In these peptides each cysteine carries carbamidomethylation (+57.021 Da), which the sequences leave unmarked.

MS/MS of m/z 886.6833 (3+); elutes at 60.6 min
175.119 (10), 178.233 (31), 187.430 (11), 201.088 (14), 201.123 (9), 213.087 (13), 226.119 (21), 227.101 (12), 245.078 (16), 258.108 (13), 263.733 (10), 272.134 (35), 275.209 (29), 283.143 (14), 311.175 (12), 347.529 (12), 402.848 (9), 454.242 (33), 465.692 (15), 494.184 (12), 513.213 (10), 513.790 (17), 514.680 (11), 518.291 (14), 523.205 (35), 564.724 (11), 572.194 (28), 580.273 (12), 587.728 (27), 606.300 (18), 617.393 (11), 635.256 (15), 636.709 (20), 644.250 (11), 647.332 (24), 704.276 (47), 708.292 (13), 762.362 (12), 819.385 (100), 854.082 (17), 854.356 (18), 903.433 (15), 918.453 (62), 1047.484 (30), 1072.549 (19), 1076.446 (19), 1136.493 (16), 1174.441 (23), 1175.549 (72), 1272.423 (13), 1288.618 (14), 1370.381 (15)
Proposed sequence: RDS[+79.9663]LT[+79.9663]S[+79.9663]PEDELGAEVGDEAGDKK - 95%
Chemical formula: C98H163N28O52P3; Calculated monoisotopic mass: 2657.0184 Da; Precursor mass error: +3.6 ppm; Intensity explained: 53%; Backbone bonds with an ion: 10 of 22; Source protein: Protein FAM171A2 (Fam171a2, A2A699); Residues: 783-805; Taxon: Mus musculus; Precursor neutral mass: 2657.028 Da; Order not shown by the fragments: R1-D2, S3-E10, G12-A13, A19-D21
Fragment annotation: 201.088 (AE internal); 227.101 (PE internal); 245.078 (ED internal); 258.108 (GAE internal); 272.134 (b2); 275.209 (y2); 454.242 (b4-H3PO4); 514.680 (b8-H3PO4++); 518.291 (y5); 572.194 (b9-H3PO4++); 635.256 (b5-H3PO4); 636.709 (b10-H3PO4++); 647.332 (y6); 762.362 (y7); 819.385 (y8); 918.453 (y9); 1047.484 (y10); 1175.549 (y12); 1272.423 (b10-H3PO4); 1288.618 (y13); 1370.381 (b10)

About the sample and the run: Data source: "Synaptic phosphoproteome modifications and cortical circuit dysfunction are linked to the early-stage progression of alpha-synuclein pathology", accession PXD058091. Source species: Mus musculus. Cortex homogenized in ammonium bicarbonate with inhibitors, acetone precipitated, reduced/alkylated (iodoethanol), barocycler trypsin digestion, C18 desalting, PolyMAC phosphopeptide enrichment; nanoLC C18 160-min gradient, Orbitrap Fusion Lumos DDA HCD. Recorded for this sample: strain: C57; material: sensorimotor cortex homogenate; treatment: monomeric alpha-synuclein (control); time: 3 months post-injection; extract: phosphopeptide enrichment (PolyMAC). Digestion enzyme: trypsin. Recorded with HCD fragmentation (instrument: Orbitrap Fusion Lumos).